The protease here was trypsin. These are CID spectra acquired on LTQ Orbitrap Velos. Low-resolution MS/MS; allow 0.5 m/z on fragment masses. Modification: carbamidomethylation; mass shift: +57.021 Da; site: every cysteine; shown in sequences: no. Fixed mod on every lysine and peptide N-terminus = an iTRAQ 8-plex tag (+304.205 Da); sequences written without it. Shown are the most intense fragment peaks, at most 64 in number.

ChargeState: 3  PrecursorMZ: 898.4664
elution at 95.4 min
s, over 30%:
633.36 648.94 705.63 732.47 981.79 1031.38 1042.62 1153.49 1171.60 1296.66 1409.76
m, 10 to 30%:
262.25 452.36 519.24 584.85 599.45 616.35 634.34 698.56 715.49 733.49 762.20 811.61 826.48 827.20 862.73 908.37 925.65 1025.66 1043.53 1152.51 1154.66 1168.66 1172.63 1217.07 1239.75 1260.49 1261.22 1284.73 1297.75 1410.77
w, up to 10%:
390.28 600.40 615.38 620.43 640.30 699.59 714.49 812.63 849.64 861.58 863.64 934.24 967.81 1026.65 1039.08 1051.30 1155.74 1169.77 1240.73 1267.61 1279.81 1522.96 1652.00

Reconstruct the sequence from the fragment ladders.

The uncharged mass of the precursor at m/z 898.4664 (3+) is 2692.377 Da.

y series read C-terminus first; origin at water plus a proton (19.018):
y2 262.25: +243.23 = maybe D + Q, or E + N, or G + W, or R + S; order not shown
y3 390.28: +128.03 = Q
y4 519.24: +128.96 = E
y5 633.36: +114.12 = N
y6 732.47: +99.11 = V
y8 1042.62: +310.15 = maybe F + Y, or M(+15.99) + Y; order not shown
y9 1171.60: +128.98 = E
y10 1284.73: +113.13 = L/I
Interval from the last y ion to the full peptide (MH+): 1408.65 = a stretch of undetermined residues

b series, reading in from the N-terminus, initial value a proton (1.007):
b1 452.36: +451.35 = F with the terminal +304.21
b2 599.45: +147.09 = F
b3 698.56: +99.11 = V
b4 811.61: +113.05 = L/I
b5 925.65: +114.04 = N
b7 1168.66: +243.01 = maybe D + Q, or E + N, or G + W, or R + S; order not shown
b8 1239.75: +71.09 = A
b9 1296.66: +56.91 = G
b10 1409.76: +113.10 = L/I
b11 1522.96: +113.20 = L/I
b12 1652.00: +129.04 = E

Together the steps give FFVLN[243.01]AGLLE[310.15]VNEQ[243.23], with each open stretch written as its mass. Leu and Ile weigh the same, so both are written L.

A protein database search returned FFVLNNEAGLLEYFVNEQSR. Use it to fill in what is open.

243.01: NE, 243.086 by calculation
310.15: YF, 310.132 by calculation
243.23: SR, 243.133 by calculation
The peptide's calculated mass is 2692.380 Da.

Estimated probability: 99%
Peak assignments: y_2+ (262.25), y_3+ (390.28), b_1+ (452.36), y_4+ (519.24), b_7++ (584.85), b_2+ (599.45), b_2+ 13C (600.40), y_5-H2O+ (615.38), y_5-NH3+ (616.35), b_8++ (620.43), y_5+ (633.36), y_5+ 13C (634.34), b_9++ (648.94), b_3+ (698.56), b_10++ (705.63), y_6-H2O+ (714.49), y_6-NH3+ (715.49), y_6+ (732.47), y_6+ 13C (733.49), b_11++ (762.20), b_4+ (811.61), b_4+ 13C (812.63), b_12++ (826.48), y_7-H2O+ (861.58), b_13++ (908.37), b_5+ (925.65), b_14++ (981.79), y_8-NH3+ (1025.66), y_8-NH3+ 13C (1026.65), b_15++ (1031.38), y_18-H2O++ (1039.08), y_8+ (1042.62), y_8+ 13C (1043.53), b_17++ (1152.51), y_9-H2O+ (1153.49), y_9-H2O+ 13C (1154.66), b_7+ (1168.66), b_7+ 13C (1169.77), y_9+ (1171.60), y_9+ 13C (1172.63), b_18++ (1217.07), b_8+ (1239.75), b_8+ 13C (1240.73), b_19++ (1260.49), y_10-NH3+ (1267.61), b_9-NH3+ (1279.81), y_10+ (1284.73), b_9+ (1296.66), b_9+ 13C (1297.75), b_10+ (1409.76), b_10+ 13C (1410.77), b_11+ (1522.96), b_12+ (1652.00)